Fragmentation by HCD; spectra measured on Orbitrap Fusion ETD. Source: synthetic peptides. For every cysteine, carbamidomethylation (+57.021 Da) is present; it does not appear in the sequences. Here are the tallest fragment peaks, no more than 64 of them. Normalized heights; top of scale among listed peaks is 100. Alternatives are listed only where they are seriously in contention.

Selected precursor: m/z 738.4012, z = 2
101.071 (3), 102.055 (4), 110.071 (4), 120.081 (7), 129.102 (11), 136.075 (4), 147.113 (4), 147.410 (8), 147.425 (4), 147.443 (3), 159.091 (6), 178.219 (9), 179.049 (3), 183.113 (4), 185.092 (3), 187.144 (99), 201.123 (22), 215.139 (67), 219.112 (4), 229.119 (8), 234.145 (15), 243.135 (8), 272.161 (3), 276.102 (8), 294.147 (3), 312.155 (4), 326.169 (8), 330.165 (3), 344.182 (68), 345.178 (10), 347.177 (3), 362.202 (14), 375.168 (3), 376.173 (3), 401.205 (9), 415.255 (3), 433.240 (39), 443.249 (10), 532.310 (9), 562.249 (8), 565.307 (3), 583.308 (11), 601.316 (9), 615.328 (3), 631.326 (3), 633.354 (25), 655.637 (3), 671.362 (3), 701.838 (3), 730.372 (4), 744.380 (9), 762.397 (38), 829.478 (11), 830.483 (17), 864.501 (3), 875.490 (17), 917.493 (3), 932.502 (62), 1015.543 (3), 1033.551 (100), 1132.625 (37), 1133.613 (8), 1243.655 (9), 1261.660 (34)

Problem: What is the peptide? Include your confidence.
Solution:
1. TLEVTGLETVAQSK (confidence 99%)

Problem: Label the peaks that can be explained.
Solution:
101.071	Q immonium
102.055	E immonium
129.102	y1-18
147.113	y1
183.113	internal VT-18
187.144	a2
201.123	internal VT
215.139	b2
229.119	internal EV
234.145	y2
243.135	internal LE
272.161	internal TGL
312.155	internal EVT-18
326.169	b3-18
330.165	internal EVT
344.182	b3
345.178	y3-17
362.202	y3
401.205	internal TGLE
415.255	a4
433.240	y4
443.249	b4
532.310	y5
583.308	b6-18
601.316	b6
633.354	y6
744.380	y7-18
762.397	y7
875.490	y8
932.502	y9
1015.543	y10-18
1033.551	y10
1132.625	y11
1133.613	y11 isotope
1243.655	y12-18
1261.660	y12

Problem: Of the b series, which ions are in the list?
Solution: b2, b3, b4 and b6.

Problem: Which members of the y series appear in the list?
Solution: y1, y2, y3, y4, y5, y6, y7, y8, y9, y10, y11 and y12.

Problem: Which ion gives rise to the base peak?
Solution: The m/z 1033.551 peak is y10, meaning the last 10 residues (TGLETVAQSK), charge 1+.

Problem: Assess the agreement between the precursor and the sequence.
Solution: Referenced to the computed m/z of 738.4012, the error is 0.0 ppm.